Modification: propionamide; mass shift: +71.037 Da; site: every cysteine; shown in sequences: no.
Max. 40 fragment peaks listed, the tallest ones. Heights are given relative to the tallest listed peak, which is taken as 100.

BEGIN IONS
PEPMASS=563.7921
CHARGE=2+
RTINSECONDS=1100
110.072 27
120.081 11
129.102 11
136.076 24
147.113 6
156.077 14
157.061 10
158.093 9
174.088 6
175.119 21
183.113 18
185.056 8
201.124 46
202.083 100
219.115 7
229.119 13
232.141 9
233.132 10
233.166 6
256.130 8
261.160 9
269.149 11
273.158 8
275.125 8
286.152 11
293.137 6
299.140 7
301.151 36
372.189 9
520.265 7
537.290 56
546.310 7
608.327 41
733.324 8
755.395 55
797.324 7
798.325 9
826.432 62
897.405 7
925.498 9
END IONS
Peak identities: [(175.119, "y1"), (232.141, "y2"), (537.290, "y5"), (269.149, "y5++"), (608.327, "y6"), (755.395, "y7"), (826.432, "y8"), (925.498, "y9"), (202.083, "b2"), (301.151, "b3"), (372.189, "b4"), (158.093, "y1-NH3"), (520.265, "y5-NH3"), (185.056, "b2-NH3"), (174.088, "a2"), (273.158, "a3"), (219.115, "int AF"), (110.072, "imm H"), (120.081, "imm F")]
Potential peptides:
- SNVAFAPAHGR, 99%
Modifications: none
Formula: C49H75N17O14
Intensity explained: 67%
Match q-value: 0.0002
Measured neutral mass: 1125.570 Da

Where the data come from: The proteins were cleaved with trypsin. The measurements were made on Q Exactive.